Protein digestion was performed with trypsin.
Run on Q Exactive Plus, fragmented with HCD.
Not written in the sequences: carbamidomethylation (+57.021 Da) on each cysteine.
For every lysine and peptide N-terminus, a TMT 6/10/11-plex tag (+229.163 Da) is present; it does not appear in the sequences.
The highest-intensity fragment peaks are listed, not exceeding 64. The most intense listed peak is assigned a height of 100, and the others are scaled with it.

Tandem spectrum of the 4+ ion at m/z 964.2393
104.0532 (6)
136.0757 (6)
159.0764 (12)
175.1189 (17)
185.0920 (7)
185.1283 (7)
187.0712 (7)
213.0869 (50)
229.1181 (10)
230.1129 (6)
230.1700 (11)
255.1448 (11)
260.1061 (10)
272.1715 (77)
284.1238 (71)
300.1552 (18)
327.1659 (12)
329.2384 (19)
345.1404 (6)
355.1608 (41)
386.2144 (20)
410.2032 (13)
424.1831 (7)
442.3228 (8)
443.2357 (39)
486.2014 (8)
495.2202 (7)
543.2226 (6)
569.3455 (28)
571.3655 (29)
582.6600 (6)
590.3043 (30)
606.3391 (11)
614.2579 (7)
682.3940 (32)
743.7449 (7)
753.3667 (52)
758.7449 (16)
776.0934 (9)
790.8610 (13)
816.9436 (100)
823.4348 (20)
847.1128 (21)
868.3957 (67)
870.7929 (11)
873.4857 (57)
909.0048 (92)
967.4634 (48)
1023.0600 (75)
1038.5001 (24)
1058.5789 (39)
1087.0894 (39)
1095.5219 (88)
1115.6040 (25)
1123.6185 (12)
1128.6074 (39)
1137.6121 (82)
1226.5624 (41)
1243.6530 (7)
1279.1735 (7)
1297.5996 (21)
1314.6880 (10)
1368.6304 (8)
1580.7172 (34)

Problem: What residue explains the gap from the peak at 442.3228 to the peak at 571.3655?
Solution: For a gap of 129.0427, the match is glutamate (E), with residue mass 129.0426.

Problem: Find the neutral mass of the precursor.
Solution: Using (m/z − 1.00728) × 4, the mass is 3852.928 Da.

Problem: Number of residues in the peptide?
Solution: 35 residues.

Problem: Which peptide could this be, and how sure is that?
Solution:
- VLEPEALRPEPGDIALDAGTPDAAMGAVDYFGNPR - very strong

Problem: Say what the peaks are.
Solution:
175.1189 y1
272.1715 y2
386.2144 y3
443.2357 y4
590.3043 y5
753.3667 y6
868.3957 y7
967.4634 y8
1038.5001 y9
1095.5219 y10
1226.5624 y11
1297.5996 y12
1368.6304 y13
1580.7172 y15
790.8610 y15++
329.2384 b1
442.3228 b2
571.3655 b3
569.3455 b8++
682.3940 b10++
816.9436 b13++
873.4857 b14++
909.0048 b15++
1023.0600 b17++
1058.5789 b18++
1087.0894 b19++
1137.6121 b20++
1243.6530 b22++
1279.1735 b23++
1314.6880 b24++
255.1448 y2-NH3
1128.6074 b20-H2O++
159.0764 GT internal
185.0920 PD-CO internal
185.1283 AL internal
187.0712 DA internal
213.0869 PD internal
229.1181 DI internal
230.1129 AGT internal
260.1061 AMG internal
284.1238 EPG internal
300.1552 DIA internal
327.1659 AGTP internal
345.1404 DAGT internal
355.1608 PDAA internal
486.2014 PDAAM internal
543.2226 PDAAMG internal
104.0532 imm. M
136.0757 imm. Y
230.1700 tag ion